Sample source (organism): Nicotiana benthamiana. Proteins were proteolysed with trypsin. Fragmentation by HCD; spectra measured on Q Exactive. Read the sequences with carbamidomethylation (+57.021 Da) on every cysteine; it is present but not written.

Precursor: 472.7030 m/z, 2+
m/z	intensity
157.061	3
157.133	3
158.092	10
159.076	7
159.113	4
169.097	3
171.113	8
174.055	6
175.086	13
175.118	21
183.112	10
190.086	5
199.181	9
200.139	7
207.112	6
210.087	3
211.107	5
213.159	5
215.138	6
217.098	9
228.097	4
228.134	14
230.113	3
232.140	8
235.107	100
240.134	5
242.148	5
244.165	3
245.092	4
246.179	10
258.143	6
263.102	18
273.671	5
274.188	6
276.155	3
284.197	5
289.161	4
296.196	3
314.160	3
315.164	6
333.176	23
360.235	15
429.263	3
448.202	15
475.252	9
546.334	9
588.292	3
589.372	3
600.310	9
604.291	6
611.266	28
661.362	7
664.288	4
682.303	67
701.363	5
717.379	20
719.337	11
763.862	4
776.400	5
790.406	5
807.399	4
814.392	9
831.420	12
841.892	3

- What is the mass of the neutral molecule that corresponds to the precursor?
  First m/z − 1.00728, then × 2: 943.391 Da.

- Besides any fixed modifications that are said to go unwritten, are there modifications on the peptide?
  No.

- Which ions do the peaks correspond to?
  276.155 y2 +EK
333.176 y3 +G
448.202 y4 +D
611.266 y5 +Y
682.303 y6 +A
263.102 b2 +DF
258.143 y2-H2O
315.164 y3-H2O
664.288 y6-H2O
245.092 b2-H2O
235.107 a2

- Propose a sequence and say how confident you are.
  DFAYDGEK
Match confidence: 99%

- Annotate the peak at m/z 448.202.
  The signal at m/z 448.202 corresponds to y4, namely the last 4 residues (DGEK), charge 1+.

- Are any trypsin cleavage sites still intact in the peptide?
  Zero.